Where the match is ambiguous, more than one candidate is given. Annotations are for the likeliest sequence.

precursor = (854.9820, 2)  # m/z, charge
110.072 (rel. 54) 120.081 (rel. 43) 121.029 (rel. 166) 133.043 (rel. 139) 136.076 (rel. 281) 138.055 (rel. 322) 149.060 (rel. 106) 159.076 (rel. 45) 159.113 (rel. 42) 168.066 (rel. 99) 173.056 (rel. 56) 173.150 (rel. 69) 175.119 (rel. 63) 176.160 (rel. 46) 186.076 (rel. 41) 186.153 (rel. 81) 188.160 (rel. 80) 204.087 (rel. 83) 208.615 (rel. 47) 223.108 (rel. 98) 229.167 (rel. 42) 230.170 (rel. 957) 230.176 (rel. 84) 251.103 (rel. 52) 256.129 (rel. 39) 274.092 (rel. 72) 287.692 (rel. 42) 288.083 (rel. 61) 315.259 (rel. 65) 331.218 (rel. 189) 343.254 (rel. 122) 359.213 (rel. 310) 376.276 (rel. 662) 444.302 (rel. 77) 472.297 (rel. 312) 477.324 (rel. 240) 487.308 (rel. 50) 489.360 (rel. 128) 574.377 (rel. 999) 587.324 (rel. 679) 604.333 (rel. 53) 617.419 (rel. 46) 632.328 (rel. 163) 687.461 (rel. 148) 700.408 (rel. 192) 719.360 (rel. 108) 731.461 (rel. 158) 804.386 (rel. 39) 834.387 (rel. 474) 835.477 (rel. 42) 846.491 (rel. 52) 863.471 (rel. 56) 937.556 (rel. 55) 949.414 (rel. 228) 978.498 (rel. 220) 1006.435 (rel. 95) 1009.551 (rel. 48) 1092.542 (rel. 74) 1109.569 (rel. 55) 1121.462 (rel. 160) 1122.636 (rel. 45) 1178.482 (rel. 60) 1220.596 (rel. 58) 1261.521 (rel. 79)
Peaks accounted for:
  376.276 y1 +K(tmt)
  489.360 y2 +I
  617.419 y3 +Q
  731.461 y4 +N
  846.491 y5 +D
  1009.551 y6 +Y
  1122.636 y7 +L
  359.213 b1 +(tmt)-E
  472.297 b2 +L
  587.324 b3 +D
  700.408 b4 +L
  863.471 b5 +Y
  978.498 b6 +D
  1092.542 b7 +N
  1220.596 b8 +Q
  331.218 a1
  444.302 a2
  835.477 a5
  136.076 Y immonium
  230.170 tag ion
Top hit: (tmt)-ELDLYDNQIK(tmt)
Chance of being right: 99%
Also possible: none
Mods: a TMT 6/10/11-plex tag on the N-terminus and a TMT 6/10/11-plex tag on K10 | Chemical formula: C71[13C]8H127N15[15N]2O24 | Theoretical neutral mass: 1707.9449 Da | Explained intensity: 47% | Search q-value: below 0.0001 | Source protein: Protein phosphatase 1 regulatory subunit 7 (PPP1R7, Q15435) | Protein's organism: Homo sapiens | Neutral mass: 1707.949 Da | Residues the ladder does not order: none

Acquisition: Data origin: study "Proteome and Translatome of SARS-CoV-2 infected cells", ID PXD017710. Sample species: Homo sapiens. Experimental condition: run type: fraction series; material: cells; fraction: 3. The enzyme used for digestion was trypsin. Fragmentation by HCD; spectra measured on Q Exactive HF.